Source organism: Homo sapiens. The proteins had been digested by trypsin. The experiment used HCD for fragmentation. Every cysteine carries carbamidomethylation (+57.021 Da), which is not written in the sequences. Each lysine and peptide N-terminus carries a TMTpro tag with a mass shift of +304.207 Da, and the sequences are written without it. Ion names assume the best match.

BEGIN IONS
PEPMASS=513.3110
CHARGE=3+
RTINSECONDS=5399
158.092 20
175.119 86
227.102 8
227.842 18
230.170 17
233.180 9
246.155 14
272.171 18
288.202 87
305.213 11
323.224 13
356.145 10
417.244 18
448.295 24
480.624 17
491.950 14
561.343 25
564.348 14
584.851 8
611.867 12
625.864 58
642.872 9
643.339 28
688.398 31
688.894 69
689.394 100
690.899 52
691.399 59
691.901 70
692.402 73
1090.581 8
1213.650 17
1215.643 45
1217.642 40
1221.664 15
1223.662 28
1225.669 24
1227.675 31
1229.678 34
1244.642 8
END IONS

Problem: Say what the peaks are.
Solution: 175.119 (y1) | 288.202 (y2) | 417.244 (y3) | 643.339 (y5) | 448.295 (b3^2) | 561.343 (b5^2) | 625.864 (b6^2) | 158.092 (y1-NH3) | 356.145 (int PEE) | 305.213 (cleaved tag)

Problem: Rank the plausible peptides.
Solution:
1. GKTPEEIR [confident, 99%]

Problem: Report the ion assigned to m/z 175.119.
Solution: At m/z 175.119: y1, corresponding to the last residue (R), charge 1+.

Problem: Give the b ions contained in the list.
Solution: b3, b5 and b6.

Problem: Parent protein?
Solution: S-phase kinase-associated protein 1 (SKP1, P63208), residues 129 to 136.

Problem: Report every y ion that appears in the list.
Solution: y1, y2, y3 and y5.